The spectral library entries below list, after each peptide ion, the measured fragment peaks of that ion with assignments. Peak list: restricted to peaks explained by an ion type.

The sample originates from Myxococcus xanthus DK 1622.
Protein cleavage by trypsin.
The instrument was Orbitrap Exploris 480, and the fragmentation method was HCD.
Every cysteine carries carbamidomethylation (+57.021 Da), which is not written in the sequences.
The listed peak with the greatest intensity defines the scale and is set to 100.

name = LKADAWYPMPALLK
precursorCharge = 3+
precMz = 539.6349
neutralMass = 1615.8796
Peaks
769.465,100% <y7> | 541.371,71% <y5> | 685.368,48% <b6> | 385.235,38% <y7(2+)> | 848.425,28% <b7> | 282.182,25% <int PAL> |
510.277,12% <int PMPAL> | 623.362,10% <int PMPALL> | 672.415,10% <y6> | 395.268,8% <int PALL> | 260.196,7% <y2> | 444.188,7% <int ADAW> |
373.284,7% <y3> | 411.228,6% <b4-NH3> | 499.290,5% <b5> | 428.257,5% <b4>
$$$$
Match probability: 99%